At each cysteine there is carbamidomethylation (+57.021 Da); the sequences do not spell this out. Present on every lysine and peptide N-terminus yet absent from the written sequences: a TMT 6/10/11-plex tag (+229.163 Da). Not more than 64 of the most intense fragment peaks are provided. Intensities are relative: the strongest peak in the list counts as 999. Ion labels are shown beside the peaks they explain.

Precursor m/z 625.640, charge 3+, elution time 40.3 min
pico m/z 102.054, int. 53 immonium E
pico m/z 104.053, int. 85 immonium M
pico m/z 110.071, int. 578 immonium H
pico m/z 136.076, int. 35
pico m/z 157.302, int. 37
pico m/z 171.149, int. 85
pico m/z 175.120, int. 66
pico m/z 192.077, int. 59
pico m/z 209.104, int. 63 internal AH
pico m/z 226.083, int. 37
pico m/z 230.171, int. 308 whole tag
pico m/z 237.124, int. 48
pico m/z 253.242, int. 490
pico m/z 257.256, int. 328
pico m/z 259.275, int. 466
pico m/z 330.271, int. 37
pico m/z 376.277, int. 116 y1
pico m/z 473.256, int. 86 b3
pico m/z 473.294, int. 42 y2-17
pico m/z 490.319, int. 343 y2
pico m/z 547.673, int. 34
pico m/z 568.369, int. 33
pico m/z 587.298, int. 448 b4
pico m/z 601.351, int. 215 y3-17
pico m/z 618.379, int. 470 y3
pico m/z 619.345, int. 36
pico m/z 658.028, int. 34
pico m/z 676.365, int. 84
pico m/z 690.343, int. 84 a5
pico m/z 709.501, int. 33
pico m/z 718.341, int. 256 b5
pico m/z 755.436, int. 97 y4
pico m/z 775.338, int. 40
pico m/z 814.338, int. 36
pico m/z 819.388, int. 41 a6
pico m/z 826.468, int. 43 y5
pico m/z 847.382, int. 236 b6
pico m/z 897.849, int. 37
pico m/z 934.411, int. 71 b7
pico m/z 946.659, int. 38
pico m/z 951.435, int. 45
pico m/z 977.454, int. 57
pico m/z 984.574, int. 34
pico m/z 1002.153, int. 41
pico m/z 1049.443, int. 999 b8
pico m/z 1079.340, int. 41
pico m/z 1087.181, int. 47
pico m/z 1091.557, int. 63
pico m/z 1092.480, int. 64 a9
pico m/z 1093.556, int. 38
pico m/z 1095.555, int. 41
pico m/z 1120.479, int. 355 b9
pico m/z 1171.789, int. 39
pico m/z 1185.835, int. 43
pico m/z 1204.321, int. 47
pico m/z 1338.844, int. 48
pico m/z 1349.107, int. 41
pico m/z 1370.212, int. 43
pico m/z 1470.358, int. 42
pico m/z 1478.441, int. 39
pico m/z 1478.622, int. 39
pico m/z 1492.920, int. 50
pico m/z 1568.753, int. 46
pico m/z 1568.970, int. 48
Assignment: GGENMESDAHQNK
ID confidence: very high, 99%
PTMs: only the fixed ones
Calculated monoisotopic mass: 1873.8994 Da
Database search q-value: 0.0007

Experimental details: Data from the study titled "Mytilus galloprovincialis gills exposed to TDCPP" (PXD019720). The origin of the sample is Mytilus galloprovincialis. Conditions of this sample: run type: fraction series; material: gills; mixed conditions: control, solvent control (acetone) and TDCPP 10 µg/L at 7 and 28 days; extract: high pH reversed-phase peptide fraction; fraction: fraction 1. Proteins were digested with trypsin. Which instrument? LTQ Orbitrap Elite.